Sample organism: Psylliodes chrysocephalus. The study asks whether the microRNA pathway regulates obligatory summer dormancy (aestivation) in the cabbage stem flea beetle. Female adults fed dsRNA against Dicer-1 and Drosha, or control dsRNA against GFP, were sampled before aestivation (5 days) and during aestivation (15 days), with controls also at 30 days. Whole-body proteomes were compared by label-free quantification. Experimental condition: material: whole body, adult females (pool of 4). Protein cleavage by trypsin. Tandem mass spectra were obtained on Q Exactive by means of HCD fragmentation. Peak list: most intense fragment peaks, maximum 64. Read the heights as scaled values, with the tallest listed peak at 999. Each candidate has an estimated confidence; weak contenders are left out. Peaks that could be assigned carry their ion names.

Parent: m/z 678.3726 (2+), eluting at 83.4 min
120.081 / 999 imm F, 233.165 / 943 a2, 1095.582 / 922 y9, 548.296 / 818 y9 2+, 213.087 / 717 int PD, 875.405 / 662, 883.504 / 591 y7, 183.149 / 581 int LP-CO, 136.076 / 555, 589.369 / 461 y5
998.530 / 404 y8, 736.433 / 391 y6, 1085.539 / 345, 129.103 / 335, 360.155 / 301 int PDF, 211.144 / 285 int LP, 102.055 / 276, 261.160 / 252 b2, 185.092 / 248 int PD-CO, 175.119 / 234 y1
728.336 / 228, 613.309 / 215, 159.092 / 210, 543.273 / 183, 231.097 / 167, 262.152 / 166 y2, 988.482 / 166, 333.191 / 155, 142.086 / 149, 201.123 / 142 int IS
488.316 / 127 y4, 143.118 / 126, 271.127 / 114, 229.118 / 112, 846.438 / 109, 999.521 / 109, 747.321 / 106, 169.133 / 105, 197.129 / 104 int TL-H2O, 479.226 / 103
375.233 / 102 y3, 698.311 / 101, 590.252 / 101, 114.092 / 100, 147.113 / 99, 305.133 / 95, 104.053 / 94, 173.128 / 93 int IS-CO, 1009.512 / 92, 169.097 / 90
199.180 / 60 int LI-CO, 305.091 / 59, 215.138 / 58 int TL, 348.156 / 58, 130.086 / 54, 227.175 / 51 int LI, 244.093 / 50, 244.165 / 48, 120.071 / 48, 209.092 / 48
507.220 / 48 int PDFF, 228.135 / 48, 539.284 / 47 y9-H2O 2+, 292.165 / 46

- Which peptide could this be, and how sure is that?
  FLPDFFTLISR (near certain, 99%)